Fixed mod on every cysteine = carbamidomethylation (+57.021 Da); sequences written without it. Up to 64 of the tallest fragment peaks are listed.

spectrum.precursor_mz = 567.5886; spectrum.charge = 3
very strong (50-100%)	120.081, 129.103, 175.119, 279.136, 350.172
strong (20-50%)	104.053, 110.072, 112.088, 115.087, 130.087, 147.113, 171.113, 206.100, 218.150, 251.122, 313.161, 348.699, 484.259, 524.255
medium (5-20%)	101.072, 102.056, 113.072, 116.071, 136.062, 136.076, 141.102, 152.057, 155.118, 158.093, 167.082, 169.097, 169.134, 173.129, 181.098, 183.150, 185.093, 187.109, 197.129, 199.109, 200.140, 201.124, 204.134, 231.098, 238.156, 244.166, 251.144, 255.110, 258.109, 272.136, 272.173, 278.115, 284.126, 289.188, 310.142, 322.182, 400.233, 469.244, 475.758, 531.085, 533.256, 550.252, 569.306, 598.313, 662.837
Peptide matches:
1. MFELDVGDARS(ph)PQR (near certain)
Modified residues: phosphorylation on S11 | Molecular formula: C68H110N21O26PS | Precursor mass error: +3.0 ppm | Precursor neutral mass: 1699.744 Da | Residues whose order the peaks leave open: M1-D5, V6-R10, P12-Q13
Peaks accounted for:
| m/z | ion |
|---|---|
| 101.072 | immonium Q |
| 102.056 | immonium E |
| 104.053 | immonium M |
| 112.088 | immonium R-NH3 |
| 120.081 | immonium F |
| 158.093 | y1-NH3 |
| 175.119 | y1 |
| 251.122 | a2 |
| 284.126 | y4++ |
| 348.699 | y6-H3PO4++ |
| 400.233 | y3 |
| 469.244 | y4-H3PO4 |
| 484.259 | y9-H3PO4++ |
| 524.255 | y9-H2O++ |
| 533.256 | y9++ |
| 598.313 | y11-H3PO4++ |
| 662.837 | y12-H3PO4++ |

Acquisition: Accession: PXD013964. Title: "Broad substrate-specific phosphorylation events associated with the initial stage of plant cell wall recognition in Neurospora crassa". Origin (species): Neurospora crassa. The sample: strain: FGSC 2489; genotype: wild type; medium: Vogel's salts, pre-grown on 2% sucrose; treatment: D-galacturonic acid + L-rhamnose; dose: 1 mM each; time: 2 minute; extract: IMAC phosphopeptide enrichment. Instrument of acquisition: Q Exactive.